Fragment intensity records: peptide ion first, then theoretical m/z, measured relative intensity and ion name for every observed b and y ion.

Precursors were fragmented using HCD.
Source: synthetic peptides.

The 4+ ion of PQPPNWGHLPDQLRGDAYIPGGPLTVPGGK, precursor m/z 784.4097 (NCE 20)
226.119 : 35.4% = b2
358.208 : 14.6% = y4
384.734 : 5.7% = y8^2+
413.245 : 2.6% = y9^2+
457.277 : 1.4% = y5
457.717 : 5.1% = b8^2+
490.282 : 100.0% = y11^2+
514.259 : 12.3% = b9^2+
546.824 : 1.6% = y12^2+
558.325 : 3.3% = y6
681.666 : 8.8% = b18^3+
719.361 : 29.9% = b19^3+
720.346 : 4.6% = b6
768.461 : 7.1% = y8
789.726 : 2.0% = b22^3+
818.921 : 2.1% = b14^2+
825.483 : 3.5% = y9
882.504 : 6.7% = y10
926.477 : 1.9% = b26^3+
938.156 : 4.0% = y27^3+
940.464 : 3.6% = b17^2+
948.521 : 1.4% = y19^2+
970.507 : 77.0% = y28^3+
979.557 : 34.9% = y11
1021.995 : 21.3% = b18^2+
1054.560 : 14.2% = y21^2+
1078.537 : 62.3% = b19^2+
1111.102 : 2.0% = y22^2+
1155.574 : 1.8% = b21^2+
1184.085 : 4.7% = b22^2+

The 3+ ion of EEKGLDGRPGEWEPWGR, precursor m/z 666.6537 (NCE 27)
175.119 : 2.4% = y1
232.140 : 0.9% = y2
258.140 : 2.3% = y4^2+
259.092 : 3.1% = b2
387.187 : 1.7% = b3
415.701 : 0.7% = y6^2+
418.220 : 0.9% = y3
443.225 : 0.9% = b8^2+
444.209 : 2.0% = b4
515.273 : 17.5% = y4
557.259 : 2.8% = y9^2+
557.293 : 1.0% = b5
584.783 : 0.5% = b11^2+
635.310 : 1.2% = y10^2+
644.315 : 2.0% = y5
663.821 : 65.5% = y11^2+
672.320 : 5.3% = b6
677.823 : 0.5% = b12^2+
721.334 : 32.1% = y12^2+
742.344 : 2.8% = b13^2+
777.876 : 15.5% = y13^2+
806.387 : 100.0% = y14^2+
830.394 : 3.3% = y6
870.434 : 17.0% = y15^2+
883.910 : 0.3% = b15^2+
885.442 : 0.8% = b8
912.421 : 0.7% = b16^2+
934.956 : 0.8% = y16^2+
959.437 : 0.5% = y7
1016.458 : 0.7% = y8
1113.511 : 4.4% = y9
1168.559 : 0.4% = b11

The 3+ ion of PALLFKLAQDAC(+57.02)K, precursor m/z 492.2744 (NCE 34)
147.113 : 34.6% = y1
169.097 : 93.8% = b2
282.181 : 59.9% = b3
307.143 : 42.6% = y2
311.137 : 3.9% = y5^2+
378.181 : 38.6% = y3
392.260 : 6.5% = b7^2+
395.265 : 23.7% = b4
403.197 : 5.4% = y7^2+
467.245 : 27.5% = y8^2+
493.208 : 36.1% = y4
540.779 : 44.6% = y9^2+
542.334 : 13.2% = b5
549.321 : 3.1% = b10^2+
597.321 : 37.7% = y10^2+
621.266 : 24.5% = y5
653.863 : 49.0% = y11^2+
670.429 : 5.5% = b6
689.382 : 55.8% = y12^2+
692.303 : 100.0% = y6
805.387 : 81.8% = y7
933.482 : 33.0% = y8
1080.551 : 25.5% = y9
1193.635 : 7.1% = y10